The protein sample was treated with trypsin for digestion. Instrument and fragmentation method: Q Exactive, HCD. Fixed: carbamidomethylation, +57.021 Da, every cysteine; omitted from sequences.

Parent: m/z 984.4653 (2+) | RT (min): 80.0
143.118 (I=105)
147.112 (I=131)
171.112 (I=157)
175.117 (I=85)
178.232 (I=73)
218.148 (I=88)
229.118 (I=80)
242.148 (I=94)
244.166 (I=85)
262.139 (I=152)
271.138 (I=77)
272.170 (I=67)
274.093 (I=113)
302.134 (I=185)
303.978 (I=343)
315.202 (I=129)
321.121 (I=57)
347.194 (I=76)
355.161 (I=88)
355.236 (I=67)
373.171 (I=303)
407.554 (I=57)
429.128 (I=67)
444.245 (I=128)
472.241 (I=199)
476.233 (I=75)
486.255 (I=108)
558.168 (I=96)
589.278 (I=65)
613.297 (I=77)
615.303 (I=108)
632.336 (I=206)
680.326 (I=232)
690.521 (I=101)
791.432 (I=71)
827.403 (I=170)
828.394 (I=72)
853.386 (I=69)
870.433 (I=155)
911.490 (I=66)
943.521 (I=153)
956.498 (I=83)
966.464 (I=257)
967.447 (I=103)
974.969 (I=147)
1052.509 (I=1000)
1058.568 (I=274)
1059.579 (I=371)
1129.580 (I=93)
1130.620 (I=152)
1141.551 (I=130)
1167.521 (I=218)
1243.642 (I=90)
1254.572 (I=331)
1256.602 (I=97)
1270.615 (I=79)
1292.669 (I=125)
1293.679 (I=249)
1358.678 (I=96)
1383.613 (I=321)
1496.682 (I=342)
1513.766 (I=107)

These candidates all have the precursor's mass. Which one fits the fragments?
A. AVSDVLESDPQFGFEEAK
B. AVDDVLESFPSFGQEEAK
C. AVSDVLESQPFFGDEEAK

A: AVSDVLESDPQFGFEEAK.

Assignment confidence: 0.99
Peaks accounted for: 143.12 a_2+, 147.11 y_1+, 171.11 b_2+, 218.15 y_2+, 302.13 internal VSD, 347.19 y_3+, 355.16 b_4-H2O+, 373.17 b_4+, 444.25 a_5+, 472.24 b_5+, 476.23 y_4+, 680.33 y_6+, 827.40 y_7+, 1052.51 y_9+, 1141.55 b_11+, 1167.52 y_10+, 1254.57 y_11+, 1270.62 b_12-H2O+, 1383.61 y_12+, 1496.68 y_13+